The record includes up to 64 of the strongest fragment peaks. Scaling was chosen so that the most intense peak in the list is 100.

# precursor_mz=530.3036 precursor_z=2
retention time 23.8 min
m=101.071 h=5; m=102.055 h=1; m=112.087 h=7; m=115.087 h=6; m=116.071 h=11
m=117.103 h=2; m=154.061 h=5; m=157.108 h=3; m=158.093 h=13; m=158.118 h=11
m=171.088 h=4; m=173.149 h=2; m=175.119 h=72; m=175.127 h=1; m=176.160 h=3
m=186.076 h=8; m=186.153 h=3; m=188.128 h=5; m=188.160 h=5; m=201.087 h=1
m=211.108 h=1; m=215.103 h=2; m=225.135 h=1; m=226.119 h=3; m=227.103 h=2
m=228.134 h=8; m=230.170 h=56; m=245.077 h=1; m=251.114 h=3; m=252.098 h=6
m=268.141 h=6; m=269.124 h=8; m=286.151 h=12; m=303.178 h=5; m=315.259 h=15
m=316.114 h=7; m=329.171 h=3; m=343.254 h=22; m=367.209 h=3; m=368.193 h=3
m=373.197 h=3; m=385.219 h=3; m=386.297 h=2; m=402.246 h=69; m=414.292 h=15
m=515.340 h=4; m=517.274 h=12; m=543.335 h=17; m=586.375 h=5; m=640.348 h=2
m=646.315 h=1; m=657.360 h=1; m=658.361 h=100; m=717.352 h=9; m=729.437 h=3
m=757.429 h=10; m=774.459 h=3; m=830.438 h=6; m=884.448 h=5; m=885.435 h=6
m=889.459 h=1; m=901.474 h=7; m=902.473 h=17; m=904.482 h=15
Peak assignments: y1 = 175.119, y2 = 303.178, y3 = 402.246, y4 = 517.274, y5 = 646.315, y6 = 717.352, b1 = 343.254, b2 = 414.292, b3 = 543.335, b4 = 658.361, b5 = 757.429, y1-H2O = 157.108, y1-NH3 = 158.093, y2-NH3 = 286.151, y3-NH3 = 385.219, b4-H2O = 640.348, a1 = 315.259, a2 = 386.297, a3 = 515.340, a5 = 729.437, internal AE = 201.087, internal DV = 215.103, internal VQ = 228.134, internal ED = 245.077, internal AED = 316.114, immonium Q = 101.071, immonium E = 102.055, immonium R-NH3 = 112.087, tag ion = 230.170
Suggested sequence: (+229.16)-LAEDVQR [near certain]
Monoisotopic mass: 1058.5923 Da
Error: +0.3 ppm
Matched intensity: 73%
Cleavages seen: 6 of 6
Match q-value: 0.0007
Protein: EMILIN-1 (Emilin1, Q99K41)
Position in protein: 208-214
Taxon: Mus musculus
Order not shown by the fragments: none

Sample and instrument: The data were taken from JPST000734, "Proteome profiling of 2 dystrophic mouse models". Taxonomy: Mus musculus. Sample conditions: strain: C57BL/6 background; material: tibialis anterior muscle; health: mixed: healthy and Duchenne muscular dystrophy models; time: 80 weeks of age; multiplexed genotypes: wild type, mdx, mdx52 (3 mice each); fraction: IEF fraction 35. Proteolytic enzyme: trypsin. MS2 spectra: HCD, acquired on Q Exactive.